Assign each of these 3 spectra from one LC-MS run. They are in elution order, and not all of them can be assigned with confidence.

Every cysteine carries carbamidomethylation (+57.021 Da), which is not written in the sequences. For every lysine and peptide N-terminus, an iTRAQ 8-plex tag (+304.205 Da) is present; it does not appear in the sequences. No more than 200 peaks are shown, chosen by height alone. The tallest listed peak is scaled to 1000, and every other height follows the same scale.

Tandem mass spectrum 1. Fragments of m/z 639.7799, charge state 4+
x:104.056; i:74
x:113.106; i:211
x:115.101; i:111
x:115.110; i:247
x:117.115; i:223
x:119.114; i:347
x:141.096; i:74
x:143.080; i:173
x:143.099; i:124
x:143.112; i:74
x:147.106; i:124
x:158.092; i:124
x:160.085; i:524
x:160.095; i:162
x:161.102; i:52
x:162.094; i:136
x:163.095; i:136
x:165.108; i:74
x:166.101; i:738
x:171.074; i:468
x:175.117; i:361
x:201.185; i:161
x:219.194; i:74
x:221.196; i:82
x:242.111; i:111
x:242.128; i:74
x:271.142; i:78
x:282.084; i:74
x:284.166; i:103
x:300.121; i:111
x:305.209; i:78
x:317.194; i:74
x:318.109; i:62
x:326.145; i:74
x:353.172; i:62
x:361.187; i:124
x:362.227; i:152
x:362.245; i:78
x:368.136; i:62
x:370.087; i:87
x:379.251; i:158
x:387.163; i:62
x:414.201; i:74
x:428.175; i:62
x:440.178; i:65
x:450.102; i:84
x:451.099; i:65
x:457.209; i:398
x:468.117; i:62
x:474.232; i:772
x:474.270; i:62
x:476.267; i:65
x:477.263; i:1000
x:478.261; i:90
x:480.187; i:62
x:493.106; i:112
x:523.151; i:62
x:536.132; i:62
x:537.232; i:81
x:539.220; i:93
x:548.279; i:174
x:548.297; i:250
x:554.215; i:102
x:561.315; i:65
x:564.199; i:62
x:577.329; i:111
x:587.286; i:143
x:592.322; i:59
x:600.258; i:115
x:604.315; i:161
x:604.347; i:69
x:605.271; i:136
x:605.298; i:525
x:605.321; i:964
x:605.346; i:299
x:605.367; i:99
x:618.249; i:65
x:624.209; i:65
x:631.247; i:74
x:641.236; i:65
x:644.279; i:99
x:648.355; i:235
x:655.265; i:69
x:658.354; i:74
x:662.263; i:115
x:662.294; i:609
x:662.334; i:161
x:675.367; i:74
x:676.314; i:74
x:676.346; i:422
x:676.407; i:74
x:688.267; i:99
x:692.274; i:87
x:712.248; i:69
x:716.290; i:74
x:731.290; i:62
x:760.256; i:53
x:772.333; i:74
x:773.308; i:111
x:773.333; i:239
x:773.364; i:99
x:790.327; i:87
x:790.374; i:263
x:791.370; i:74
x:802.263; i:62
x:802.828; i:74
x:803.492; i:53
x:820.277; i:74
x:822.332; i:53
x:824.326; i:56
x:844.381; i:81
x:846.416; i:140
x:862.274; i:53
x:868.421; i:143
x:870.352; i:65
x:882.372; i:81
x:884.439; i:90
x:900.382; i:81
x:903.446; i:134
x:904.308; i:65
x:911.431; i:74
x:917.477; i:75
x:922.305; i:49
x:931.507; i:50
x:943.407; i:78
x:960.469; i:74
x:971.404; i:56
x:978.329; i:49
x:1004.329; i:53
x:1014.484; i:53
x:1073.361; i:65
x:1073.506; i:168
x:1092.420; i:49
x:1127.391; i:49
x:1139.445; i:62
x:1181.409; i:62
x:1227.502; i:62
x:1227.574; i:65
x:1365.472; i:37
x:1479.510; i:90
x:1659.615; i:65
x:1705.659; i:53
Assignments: no ion series assigned
Assignment: unidentified

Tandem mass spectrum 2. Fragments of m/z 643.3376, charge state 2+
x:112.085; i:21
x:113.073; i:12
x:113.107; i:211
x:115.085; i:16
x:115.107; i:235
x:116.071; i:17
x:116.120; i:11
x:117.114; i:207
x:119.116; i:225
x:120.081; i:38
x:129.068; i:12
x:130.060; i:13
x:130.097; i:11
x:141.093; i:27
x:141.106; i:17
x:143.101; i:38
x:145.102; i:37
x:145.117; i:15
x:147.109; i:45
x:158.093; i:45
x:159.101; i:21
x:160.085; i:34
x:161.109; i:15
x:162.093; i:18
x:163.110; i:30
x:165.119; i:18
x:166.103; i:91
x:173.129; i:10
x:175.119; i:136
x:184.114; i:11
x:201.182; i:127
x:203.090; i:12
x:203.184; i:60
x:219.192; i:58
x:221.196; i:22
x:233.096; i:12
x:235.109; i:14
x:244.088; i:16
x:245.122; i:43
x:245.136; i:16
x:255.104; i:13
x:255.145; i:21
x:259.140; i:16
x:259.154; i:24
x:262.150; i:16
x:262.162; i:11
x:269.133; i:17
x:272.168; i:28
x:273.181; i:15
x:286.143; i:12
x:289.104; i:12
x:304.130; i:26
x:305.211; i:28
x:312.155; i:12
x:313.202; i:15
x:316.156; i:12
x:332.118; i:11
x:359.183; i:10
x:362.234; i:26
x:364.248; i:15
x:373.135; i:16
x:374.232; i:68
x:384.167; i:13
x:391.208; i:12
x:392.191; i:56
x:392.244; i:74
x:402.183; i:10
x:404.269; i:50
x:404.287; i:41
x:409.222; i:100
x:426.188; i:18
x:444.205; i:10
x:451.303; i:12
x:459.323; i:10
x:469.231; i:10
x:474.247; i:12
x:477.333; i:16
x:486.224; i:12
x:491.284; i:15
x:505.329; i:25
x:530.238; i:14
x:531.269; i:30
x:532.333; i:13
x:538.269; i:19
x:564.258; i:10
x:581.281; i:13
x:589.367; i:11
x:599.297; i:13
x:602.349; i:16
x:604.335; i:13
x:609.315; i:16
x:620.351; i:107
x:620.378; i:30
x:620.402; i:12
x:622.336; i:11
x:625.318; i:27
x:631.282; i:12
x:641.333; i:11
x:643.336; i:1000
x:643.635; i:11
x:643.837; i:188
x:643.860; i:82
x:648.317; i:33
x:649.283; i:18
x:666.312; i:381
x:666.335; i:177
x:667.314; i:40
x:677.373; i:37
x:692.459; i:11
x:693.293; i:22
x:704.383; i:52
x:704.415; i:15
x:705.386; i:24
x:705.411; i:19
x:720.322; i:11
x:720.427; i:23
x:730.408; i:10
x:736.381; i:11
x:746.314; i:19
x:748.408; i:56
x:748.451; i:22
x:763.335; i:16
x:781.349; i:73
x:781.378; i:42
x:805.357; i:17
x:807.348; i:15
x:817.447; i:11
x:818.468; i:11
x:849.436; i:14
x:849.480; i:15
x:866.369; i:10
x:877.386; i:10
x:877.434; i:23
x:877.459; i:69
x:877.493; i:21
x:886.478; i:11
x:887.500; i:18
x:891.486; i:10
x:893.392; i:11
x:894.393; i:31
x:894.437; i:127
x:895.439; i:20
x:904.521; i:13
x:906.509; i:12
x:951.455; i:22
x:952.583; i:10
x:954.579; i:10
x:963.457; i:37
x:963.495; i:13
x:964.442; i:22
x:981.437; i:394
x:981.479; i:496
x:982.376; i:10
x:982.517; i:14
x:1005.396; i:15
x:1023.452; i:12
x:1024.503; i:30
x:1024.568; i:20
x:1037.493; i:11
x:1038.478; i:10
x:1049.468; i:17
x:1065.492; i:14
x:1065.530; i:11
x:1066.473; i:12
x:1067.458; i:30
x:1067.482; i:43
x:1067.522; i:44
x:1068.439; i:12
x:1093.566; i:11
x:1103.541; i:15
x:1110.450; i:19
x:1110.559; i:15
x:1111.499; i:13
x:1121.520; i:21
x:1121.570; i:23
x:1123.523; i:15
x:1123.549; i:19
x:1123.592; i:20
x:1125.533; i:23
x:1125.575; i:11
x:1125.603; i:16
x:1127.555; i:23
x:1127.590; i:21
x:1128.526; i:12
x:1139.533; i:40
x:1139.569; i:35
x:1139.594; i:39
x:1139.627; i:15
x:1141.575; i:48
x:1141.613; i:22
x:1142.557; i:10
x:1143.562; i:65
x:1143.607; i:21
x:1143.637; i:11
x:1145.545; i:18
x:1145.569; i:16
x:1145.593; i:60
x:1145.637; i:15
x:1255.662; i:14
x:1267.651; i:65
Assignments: no ion series assigned
Assignment: not identified

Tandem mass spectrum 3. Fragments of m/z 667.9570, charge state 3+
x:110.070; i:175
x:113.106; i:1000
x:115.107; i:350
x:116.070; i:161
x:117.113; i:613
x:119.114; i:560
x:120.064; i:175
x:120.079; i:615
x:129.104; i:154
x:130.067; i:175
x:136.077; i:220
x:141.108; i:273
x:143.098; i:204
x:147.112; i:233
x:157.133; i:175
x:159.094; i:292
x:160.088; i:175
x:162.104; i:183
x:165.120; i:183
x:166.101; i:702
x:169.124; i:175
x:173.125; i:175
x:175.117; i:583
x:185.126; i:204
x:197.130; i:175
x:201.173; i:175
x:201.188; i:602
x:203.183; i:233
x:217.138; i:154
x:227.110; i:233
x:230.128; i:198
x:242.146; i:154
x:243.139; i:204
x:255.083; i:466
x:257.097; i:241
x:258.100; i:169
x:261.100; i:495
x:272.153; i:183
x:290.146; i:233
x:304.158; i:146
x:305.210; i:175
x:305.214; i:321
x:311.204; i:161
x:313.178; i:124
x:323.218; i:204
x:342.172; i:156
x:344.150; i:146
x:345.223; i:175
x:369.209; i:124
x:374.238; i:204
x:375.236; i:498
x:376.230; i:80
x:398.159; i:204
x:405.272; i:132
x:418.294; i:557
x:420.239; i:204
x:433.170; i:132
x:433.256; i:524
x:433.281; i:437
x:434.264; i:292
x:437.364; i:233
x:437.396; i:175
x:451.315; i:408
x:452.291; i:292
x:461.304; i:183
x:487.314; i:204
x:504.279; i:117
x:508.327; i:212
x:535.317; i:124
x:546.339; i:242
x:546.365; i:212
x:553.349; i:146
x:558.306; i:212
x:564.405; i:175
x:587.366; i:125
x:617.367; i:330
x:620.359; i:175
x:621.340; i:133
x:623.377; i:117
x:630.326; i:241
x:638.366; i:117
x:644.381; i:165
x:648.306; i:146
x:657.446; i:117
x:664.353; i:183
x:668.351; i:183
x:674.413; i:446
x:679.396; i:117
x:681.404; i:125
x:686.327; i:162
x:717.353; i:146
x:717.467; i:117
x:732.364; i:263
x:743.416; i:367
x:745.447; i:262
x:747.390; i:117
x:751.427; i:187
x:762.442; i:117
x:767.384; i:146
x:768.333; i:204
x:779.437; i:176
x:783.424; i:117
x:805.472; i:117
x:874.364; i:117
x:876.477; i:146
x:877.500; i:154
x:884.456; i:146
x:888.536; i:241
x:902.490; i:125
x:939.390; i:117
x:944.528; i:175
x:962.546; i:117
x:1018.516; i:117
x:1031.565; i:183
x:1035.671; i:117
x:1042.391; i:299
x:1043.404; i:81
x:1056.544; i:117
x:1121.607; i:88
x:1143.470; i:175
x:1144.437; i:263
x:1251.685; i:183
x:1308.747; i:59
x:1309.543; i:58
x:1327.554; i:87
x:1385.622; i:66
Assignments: no ion series assigned
Assignment: no reliable match

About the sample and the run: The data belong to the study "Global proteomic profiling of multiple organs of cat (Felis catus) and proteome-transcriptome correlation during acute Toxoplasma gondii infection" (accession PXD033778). Material from Felis catus was analysed. Sample details: time: 7 days post-infection. Protease used: trypsin. The data come from TripleTOF 5600.